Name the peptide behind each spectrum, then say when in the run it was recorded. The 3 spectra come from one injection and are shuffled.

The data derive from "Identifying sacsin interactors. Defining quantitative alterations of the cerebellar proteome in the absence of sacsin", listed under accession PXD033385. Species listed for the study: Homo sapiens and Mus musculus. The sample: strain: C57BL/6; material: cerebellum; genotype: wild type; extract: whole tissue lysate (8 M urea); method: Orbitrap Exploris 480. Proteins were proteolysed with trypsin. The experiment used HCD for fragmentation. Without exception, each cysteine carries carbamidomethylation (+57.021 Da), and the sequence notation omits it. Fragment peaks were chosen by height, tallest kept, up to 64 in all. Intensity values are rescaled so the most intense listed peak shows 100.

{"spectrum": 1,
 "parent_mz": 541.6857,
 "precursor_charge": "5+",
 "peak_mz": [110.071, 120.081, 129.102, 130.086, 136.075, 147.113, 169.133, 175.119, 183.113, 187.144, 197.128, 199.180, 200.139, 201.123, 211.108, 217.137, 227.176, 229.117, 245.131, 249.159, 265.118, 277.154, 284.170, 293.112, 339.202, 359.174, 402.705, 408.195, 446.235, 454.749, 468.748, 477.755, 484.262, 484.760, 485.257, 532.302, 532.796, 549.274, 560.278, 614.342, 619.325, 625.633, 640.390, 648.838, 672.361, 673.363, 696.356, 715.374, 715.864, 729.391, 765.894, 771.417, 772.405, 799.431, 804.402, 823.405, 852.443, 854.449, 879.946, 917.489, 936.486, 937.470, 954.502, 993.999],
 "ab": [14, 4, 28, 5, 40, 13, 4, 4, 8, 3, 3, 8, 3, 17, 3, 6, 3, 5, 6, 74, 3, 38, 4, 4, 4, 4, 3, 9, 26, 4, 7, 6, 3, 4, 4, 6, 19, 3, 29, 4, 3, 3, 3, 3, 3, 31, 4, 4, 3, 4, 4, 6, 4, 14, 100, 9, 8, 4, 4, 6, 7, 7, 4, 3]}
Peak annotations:
147.11	y1 +K
640.39	y5
614.34	y10++
715.37	y12++ +SD
765.89	y13++ +T
823.41	y14++ +D
549.27	y14+++
879.95	y15++ +L
937.47	y16++ +D
994.00	y17++ +I
227.18	b2 +IL
772.41	b20+++
129.10	y1-H2O
130.09	y1-NH3
199.18	a2
110.07	immonium H
136.08	immonium Y
Peptide: ILAKYEIDLDTSDHAHLEHISRK
Est. probability: 0.99
Likely interfering peptide: YIMLNPSSR [z=2] - y1 175.12, b2 277.15, b3 408.20, y4 446.24, y5 560.28, y6 673.36, y7 804.40, y8 917.49
RT: 34.8 min

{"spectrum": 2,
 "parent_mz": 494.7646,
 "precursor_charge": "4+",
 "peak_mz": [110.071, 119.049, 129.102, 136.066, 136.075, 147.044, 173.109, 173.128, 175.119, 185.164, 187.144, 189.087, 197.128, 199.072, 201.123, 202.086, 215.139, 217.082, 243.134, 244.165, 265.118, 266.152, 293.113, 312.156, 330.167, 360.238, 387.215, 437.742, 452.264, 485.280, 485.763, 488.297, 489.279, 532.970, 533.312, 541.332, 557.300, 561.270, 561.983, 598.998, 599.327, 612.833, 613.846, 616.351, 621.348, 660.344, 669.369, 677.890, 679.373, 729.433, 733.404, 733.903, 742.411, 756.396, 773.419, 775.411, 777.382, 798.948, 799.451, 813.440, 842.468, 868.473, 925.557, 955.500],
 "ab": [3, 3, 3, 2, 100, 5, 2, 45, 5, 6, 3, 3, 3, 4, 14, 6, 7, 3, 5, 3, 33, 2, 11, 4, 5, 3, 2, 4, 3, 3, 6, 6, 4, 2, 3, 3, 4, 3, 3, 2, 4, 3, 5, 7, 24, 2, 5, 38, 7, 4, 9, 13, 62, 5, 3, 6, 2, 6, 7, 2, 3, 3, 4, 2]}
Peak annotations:
360.24	y3 +GRK
488.30	y4 +Q
616.35	y5 +Q
729.43	y6 +L
925.56	y8 +PV
541.33	y9++ +R
621.35	y10++ +C
677.89	y11++ +L
452.26	y11+++
742.41	y12++ +E
798.95	y13++ +L
532.97	y13+++
842.47	y14++ +S
561.98	y14+++
293.11	b2 +YE
129.10	y1-H2O
599.33	y5-NH3
612.83	y10-NH3++
669.37	y11-NH3++
733.40	y12-H2O++
733.90	y12-NH3++
265.12	a2
173.13	int SL-CO
189.09	int ES-CO
197.13	int PV
199.07	int ES-H2O
201.12	int SL
215.14	int LE-CO
217.08	int ES
243.13	int LE
312.16	int ESL-H2O
330.17	int ESL
136.08	immonium Y
799.45	y13++ 13C
Peptide: YESLELCRPVLQQGRK
Est. probability: 0.99
RT: 34.5 min

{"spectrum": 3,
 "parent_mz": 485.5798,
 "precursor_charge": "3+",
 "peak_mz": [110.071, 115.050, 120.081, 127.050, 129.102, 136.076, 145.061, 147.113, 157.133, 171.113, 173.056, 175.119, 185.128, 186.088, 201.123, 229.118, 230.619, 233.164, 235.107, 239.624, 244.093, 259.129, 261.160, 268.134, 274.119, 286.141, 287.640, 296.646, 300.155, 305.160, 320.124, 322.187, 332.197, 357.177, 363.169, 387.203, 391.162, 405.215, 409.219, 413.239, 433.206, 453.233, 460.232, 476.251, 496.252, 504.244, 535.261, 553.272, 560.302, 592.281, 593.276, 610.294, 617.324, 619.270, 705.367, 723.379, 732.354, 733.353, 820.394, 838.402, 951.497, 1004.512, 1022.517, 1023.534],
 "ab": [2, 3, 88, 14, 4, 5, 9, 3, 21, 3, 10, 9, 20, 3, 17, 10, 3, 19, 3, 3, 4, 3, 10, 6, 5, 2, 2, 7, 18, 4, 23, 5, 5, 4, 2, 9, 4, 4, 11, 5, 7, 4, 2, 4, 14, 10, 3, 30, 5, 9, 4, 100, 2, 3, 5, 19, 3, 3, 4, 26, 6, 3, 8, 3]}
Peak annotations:
175.12	y1 +R
322.19	y2 +F
409.22	y3 +S
496.25	y4 +S
553.27	y5 +G
610.29	y6 +G
723.38	y7 +L
838.40	y8 +D
951.50	y9 +L
476.25	y9++
1022.52	y10 +A
173.06	b2 +GD
320.12	b3 +F
433.21	b4 +I
504.24	b5 +A
617.32	b6 +L
732.35	b7 +D
305.16	y2-NH3
239.62	y4-H2O++
535.26	y5-H2O
268.13	y5-H2O++
592.28	y6-H2O
296.65	y6-H2O++
705.37	y7-H2O
820.39	y8-H2O
1004.51	y10-H2O
145.06	a2
405.22	a4
115.05	int GG
157.13	int IA-CO
171.11	int LG
185.13	int IA
201.12	int LD-CO
229.12	int LD
233.16	int FI-CO
235.11	int SF
261.16	int FI
286.14	int DLG
300.16	int ALD
332.20	int FIA
413.24	int IALD
120.08	immonium F
Peptide: GDFIALDLGGSSFR
Est. probability: 0.99
RT: 68.0 min